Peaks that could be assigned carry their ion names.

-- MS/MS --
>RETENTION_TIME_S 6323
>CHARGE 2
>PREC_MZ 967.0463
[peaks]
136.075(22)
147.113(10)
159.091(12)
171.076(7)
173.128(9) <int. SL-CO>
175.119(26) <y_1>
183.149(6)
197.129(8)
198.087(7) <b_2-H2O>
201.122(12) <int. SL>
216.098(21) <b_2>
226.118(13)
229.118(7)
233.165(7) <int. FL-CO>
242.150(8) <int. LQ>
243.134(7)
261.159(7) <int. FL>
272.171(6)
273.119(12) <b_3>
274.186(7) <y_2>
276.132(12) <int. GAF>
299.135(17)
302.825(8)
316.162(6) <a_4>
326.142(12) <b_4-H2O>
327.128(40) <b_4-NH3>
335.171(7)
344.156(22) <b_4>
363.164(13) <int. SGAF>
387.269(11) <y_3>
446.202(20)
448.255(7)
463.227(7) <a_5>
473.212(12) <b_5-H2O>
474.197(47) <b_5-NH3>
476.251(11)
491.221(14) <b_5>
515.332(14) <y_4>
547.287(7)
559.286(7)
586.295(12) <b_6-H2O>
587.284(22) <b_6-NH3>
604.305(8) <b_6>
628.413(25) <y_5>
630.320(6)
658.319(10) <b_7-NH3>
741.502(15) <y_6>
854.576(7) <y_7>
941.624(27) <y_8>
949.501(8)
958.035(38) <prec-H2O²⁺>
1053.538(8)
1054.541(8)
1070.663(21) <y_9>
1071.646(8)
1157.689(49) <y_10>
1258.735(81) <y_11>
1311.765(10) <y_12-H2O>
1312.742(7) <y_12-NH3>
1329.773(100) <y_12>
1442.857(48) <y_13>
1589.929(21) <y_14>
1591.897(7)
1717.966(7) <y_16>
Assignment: QSGAFLATSESLILQLVR, almost certain
Error: +5.2 ppm | Share of listed intensity explained: 79% | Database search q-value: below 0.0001 | Species: Mus musculus | Order taken from the database: Q1-S2

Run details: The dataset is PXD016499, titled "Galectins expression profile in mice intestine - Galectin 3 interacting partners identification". Sample organism: Mus musculus. Recorded for this sample: strain: C57BL/6; material: jejunum enterocytes. Protease: trypsin. Fragmentation technique: HCD.